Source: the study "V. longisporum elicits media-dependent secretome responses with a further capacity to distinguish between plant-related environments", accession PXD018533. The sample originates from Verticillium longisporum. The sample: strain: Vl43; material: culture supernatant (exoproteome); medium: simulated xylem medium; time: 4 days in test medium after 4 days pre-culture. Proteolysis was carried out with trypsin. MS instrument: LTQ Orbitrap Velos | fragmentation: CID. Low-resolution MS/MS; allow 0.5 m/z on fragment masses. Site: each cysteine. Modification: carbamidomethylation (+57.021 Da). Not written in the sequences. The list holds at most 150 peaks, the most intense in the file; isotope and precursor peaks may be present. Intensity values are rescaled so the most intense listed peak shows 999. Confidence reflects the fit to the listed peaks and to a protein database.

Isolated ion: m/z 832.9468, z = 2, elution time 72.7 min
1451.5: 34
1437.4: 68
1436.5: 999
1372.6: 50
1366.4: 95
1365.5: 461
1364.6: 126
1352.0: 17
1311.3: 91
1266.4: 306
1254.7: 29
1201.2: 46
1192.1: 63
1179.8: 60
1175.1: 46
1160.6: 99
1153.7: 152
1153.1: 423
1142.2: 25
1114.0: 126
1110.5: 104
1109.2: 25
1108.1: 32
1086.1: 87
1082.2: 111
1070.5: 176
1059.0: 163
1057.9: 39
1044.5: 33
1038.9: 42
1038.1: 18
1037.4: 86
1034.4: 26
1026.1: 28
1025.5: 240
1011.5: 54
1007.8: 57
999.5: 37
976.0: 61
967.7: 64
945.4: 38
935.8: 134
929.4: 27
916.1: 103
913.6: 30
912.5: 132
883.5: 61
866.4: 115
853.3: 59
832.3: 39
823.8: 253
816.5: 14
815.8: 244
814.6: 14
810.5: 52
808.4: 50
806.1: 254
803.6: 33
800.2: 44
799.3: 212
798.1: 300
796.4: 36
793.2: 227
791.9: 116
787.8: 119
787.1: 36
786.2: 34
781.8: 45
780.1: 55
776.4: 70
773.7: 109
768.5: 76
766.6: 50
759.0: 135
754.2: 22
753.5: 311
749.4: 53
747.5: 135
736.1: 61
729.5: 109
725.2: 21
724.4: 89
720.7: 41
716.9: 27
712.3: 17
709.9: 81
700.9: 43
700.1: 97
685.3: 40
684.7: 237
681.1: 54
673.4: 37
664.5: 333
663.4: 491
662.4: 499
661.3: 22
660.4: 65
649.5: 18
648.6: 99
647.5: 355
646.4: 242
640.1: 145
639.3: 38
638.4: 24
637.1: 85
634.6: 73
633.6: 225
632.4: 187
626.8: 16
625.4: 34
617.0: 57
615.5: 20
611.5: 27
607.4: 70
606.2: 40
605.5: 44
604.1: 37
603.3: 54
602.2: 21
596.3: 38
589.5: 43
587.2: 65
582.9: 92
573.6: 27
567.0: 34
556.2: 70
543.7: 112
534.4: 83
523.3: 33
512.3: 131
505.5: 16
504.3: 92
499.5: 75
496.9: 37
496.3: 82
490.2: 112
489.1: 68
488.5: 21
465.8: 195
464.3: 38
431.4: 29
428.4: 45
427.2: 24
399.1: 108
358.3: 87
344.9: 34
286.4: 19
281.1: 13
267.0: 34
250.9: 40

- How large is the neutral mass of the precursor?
  1663.879 Da; that is (m/z − 1.00728) times 2.

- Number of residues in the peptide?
  It has 16 residues.

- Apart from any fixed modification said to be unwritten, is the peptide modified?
  No, there is none to report.

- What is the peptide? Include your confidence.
  DGYQYATILGALVAPL
Probability: 99%

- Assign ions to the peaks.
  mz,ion
399.1,y4
512.3,y5
640.1,y7
753.5,y8
866.4,y9
1025.5,b9
1082.2,b10
1266.4,b12
1365.5,b13
1436.5,b14
681.1,b6-NH3
823.8,prec-H2O^2+
1366.4,b13 isotope
1437.4,b14 isotope

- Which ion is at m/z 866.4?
  mz=866.4; ion=y9; description=the last 9 residues (ILGALVAPL), charge 1+

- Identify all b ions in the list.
  b9, b10, b12, b13 and b14.

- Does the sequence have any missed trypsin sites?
  None were missed.